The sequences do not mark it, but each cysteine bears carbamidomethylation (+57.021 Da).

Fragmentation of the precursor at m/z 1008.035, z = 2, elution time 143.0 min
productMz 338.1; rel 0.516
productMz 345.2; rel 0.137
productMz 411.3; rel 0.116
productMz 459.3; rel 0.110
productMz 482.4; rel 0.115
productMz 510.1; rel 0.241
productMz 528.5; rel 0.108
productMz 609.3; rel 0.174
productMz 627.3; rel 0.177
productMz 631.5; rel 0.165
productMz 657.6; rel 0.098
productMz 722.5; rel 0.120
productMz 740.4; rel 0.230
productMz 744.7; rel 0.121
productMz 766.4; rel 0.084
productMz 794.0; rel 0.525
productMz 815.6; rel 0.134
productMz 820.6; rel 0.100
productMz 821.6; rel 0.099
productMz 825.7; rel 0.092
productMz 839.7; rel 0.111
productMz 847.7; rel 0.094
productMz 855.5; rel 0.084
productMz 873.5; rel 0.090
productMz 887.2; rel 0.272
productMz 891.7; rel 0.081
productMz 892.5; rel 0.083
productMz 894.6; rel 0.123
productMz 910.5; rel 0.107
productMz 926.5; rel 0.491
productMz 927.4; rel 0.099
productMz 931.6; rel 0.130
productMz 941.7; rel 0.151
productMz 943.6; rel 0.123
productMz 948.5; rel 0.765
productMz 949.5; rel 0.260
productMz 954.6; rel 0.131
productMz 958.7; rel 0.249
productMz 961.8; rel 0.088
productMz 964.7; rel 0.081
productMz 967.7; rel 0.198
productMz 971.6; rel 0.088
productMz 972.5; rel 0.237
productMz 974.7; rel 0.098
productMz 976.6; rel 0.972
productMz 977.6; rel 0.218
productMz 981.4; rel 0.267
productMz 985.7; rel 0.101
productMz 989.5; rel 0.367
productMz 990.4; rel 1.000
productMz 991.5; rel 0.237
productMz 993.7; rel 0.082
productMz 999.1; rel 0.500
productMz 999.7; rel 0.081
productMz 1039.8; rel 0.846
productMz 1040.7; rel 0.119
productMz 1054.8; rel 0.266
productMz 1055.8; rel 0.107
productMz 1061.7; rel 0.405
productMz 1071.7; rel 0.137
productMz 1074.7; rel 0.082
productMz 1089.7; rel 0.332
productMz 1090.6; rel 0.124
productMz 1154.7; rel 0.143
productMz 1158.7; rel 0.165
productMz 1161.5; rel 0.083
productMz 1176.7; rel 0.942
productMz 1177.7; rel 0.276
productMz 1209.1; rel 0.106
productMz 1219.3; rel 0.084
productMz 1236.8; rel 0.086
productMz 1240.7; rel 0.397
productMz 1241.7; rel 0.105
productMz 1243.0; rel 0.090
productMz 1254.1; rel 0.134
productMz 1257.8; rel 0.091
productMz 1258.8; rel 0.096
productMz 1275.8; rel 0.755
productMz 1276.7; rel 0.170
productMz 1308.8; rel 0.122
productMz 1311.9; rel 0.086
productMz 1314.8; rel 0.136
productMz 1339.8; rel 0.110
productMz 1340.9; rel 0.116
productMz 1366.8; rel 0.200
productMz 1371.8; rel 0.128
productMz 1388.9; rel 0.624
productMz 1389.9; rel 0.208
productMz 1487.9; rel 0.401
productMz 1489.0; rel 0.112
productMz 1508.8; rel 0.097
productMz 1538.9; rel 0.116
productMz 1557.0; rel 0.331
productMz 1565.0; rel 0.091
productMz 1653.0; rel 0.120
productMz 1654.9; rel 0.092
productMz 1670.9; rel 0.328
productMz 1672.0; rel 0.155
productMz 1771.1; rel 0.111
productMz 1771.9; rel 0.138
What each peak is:
m/z 345.2: y3
m/z 411.3: b4-H2O
m/z 459.3: y4
m/z 528.5: b5
m/z 609.3: b6-H2O
m/z 722.5: b7-H2O
m/z 740.4: b7
m/z 744.7: y13++
m/z 794.0: y14++
m/z 839.7: b8
m/z 887.2: y16++
m/z 926.5: y8
m/z 927.4: y8 isotope
m/z 943.6: y17++
m/z 958.7: b9-H2O
m/z 976.6: b9
m/z 977.6: b9 isotope
m/z 999.1: precursor-H2O++
m/z 1039.8: y9
m/z 1040.7: y9 isotope
m/z 1071.7: b10-H2O
m/z 1089.7: b10
m/z 1090.6: b10 isotope
m/z 1158.7: y10-H2O or a11
m/z 1176.7: y10
m/z 1177.7: y10 isotope
m/z 1258.8: y11-NH3
m/z 1275.8: y11
m/z 1276.7: y11 isotope
m/z 1314.8: b12
m/z 1371.8: y12-NH3
m/z 1388.9: y12
m/z 1389.9: y12 isotope
m/z 1487.9: y13
m/z 1489.0: y13 isotope
m/z 1538.9: b14-H2O
m/z 1557.0: b14
m/z 1653.0: b15-H2O
m/z 1670.9: b15
m/z 1672.0: b15 isotope
Suggested sequence: ELADVVLVDIPQLENPTK and a sodium ion in place of a proton (+21.982 Da), position not fixed by the fragments (confidence 0.90)
Protein match: Malate dehydrogenase (mdh, P49814); Species: Bacillus subtilis

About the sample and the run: Organism: Bacillus subtilis subsp. subtilis str. 168. Conditions of this sample: strain: 168 trp+; material: cells; extract: trypsin digest; method: LTQ Orbitrap Elite, CID. Digestion: trypsin. Spectra were acquired by CID fragmentation. MS2 resolution: low (0.5 m/z tolerance).